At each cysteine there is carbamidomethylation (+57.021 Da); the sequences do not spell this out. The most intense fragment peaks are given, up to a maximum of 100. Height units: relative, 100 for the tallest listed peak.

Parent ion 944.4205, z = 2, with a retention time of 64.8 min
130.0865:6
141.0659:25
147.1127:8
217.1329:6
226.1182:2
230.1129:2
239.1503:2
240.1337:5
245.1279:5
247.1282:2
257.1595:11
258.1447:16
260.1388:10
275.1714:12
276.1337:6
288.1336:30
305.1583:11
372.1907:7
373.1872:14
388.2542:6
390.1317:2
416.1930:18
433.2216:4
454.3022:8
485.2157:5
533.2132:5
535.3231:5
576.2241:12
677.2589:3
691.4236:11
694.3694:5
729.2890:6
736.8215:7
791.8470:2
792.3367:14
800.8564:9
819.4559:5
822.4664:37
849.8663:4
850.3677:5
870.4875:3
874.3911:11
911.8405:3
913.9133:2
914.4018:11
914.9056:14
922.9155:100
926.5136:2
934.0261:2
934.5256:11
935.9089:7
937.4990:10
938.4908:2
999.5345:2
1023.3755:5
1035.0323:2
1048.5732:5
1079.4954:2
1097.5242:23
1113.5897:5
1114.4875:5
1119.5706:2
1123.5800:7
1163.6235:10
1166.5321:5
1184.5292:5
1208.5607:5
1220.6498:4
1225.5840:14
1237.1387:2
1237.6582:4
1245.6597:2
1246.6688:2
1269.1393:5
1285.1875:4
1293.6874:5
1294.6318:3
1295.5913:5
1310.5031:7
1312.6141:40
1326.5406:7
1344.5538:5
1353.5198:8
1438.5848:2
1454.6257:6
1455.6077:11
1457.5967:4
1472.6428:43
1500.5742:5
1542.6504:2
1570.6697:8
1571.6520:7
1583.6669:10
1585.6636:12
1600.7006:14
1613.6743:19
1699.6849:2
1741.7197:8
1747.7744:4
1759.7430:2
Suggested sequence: (carb)-PFQCSQCDMRFIQK (prob. 99%)
Formula: C79H122N24O24S3
Precursor mass error: +2.0 ppm
Bond coverage: 13 of 13
Order taken from the database: none
Ion assignments: 147.1127 y1; 275.1714 y2; 388.2542 y3; 535.3231 y4; 691.4236 y5; 822.4664 y6; 937.4990 y7; 1097.5242 y8; 1225.5840 y9; 1312.6141 y10; 1472.6428 y11; 736.8215 y11^2; 1600.7006 y12; 800.8564 y12^2; 1747.7744 y13; 874.3911 y13^2; 141.0659 b1; 288.1336 b2; 416.1930 b3; 576.2241 b4; 1353.5198 b10; 677.2589 b10^2; 1500.5742 b11; 1613.6743 b12; 1741.7197 b13; 130.0865 y1-NH3; 257.1595 y2-H2O; 258.1447 y2-NH3; 1208.5607 y9-NH3; 1295.5913 y10-NH3; 1454.6257 y11-H2O; 1455.6077 y11-NH3; 1583.6669 y12-NH3; 791.8470 y12-H2O^2; 792.3367 y12-NH3^2; 260.1388 a2; 1585.6636 a12; 935.9089 parent-NH3^2; 276.1337 internal FQ

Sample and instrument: The sample comes from Homo sapiens. Experimental condition: strain: U2OS; treatment: hydroxyurea; time: 24 h; extract: His10-SUMO-2 conjugate purification (denaturing). Proteins were subjected to digestion with trypsin. The peptide ions were fragmented by HCD.